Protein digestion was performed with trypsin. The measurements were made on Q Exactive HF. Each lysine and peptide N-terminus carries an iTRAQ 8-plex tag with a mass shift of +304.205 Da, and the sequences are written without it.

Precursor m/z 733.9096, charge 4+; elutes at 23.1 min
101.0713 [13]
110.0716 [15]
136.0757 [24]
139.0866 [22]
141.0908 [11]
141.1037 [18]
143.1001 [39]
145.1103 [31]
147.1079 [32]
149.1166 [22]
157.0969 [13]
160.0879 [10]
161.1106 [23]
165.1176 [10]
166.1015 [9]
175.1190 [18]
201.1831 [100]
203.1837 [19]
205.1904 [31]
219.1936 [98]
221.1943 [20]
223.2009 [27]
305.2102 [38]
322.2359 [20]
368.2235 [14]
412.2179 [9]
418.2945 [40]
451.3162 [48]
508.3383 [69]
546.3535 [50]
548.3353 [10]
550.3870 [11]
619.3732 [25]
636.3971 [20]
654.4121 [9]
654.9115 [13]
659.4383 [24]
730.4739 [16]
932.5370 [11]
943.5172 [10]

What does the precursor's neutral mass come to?
2931.609 Da, from (m/z − 1.00728) × 4.

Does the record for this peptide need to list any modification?
No reportable modification.

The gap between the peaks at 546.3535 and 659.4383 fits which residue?
The spacing of 113.0848 matches leucine or isoleucine (L/I), whose residue mass is 113.0841.

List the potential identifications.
{"LQIASDENYKDPSNLQGK": 0.99}

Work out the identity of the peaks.
immonium Q at 101.07, immonium Y at 136.08, tag ion at 305.21, PSNL internal at 412.22, b1 at 418.29, y1 at 451.32, y2 at 508.34, b2 at 546.35, y3-NH3 at 619.37, y3 at 636.40, b3 at 659.44, b4 at 730.47, b6 at 932.54

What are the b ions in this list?
b1, b2, b3, b4 and b6.